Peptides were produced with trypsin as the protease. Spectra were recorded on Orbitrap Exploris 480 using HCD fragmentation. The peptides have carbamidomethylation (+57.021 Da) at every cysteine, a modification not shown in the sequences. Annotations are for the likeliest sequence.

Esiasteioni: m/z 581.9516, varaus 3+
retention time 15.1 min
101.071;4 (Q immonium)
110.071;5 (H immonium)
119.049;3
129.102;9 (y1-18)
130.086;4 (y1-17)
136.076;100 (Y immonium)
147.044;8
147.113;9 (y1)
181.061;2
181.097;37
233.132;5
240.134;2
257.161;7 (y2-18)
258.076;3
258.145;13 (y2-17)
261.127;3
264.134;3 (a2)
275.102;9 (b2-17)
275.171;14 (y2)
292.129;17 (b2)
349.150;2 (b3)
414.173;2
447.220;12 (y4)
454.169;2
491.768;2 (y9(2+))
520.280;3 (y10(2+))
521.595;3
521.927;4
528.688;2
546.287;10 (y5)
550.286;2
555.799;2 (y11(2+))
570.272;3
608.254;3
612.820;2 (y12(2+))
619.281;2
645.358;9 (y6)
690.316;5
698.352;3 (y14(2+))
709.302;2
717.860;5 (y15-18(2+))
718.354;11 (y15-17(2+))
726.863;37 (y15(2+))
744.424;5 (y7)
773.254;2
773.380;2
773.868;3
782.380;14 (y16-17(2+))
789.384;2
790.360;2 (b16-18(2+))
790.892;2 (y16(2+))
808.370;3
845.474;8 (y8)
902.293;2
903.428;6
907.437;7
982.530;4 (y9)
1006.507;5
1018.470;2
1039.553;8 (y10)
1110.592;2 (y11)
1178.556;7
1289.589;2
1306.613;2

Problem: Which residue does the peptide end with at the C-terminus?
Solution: Lysine, i.e. K.

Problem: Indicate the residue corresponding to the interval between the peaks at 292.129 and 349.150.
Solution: Observed 57.021, residue mass 57.021, matched to glycine (G).

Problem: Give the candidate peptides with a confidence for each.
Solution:
#1 YQGGNNAGHTVVVGDQK	99%

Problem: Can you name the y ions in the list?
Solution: y1, y2, y4, y5, y6, y7, y8, y9, y10, y11, y12, y14, y15 and y16.